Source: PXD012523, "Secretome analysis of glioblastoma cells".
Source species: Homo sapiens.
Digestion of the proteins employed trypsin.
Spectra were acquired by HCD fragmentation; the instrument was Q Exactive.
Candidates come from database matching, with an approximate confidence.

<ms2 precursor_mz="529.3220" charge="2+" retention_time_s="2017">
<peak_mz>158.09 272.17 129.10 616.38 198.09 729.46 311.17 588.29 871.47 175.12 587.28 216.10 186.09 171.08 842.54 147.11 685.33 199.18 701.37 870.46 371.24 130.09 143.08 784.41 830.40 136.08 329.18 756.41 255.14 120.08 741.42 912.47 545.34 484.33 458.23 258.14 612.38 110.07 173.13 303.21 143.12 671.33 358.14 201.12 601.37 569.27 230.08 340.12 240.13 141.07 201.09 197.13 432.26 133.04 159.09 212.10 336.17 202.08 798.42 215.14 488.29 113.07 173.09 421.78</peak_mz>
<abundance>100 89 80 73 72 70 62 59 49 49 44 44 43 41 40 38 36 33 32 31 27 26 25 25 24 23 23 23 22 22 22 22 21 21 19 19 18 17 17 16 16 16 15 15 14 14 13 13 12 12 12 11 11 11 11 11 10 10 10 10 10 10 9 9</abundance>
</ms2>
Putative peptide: [Carbamidomethyl]-GTLLALERK (likely)
Observed mass: 1056.629 Da
Identified fragments:
m/z 147.11: y1
m/z 303.21: y2
m/z 432.26: y3
m/z 545.34: y4
m/z 616.38: y5
m/z 729.46: y6
m/z 842.54: y7
m/z 421.78: y7 2+
m/z 216.10: b2
m/z 329.18: b3
m/z 129.10: y1-H2O
m/z 130.09: y1-NH3
m/z 198.09: b2-H2O
m/z 311.17: b3-H2O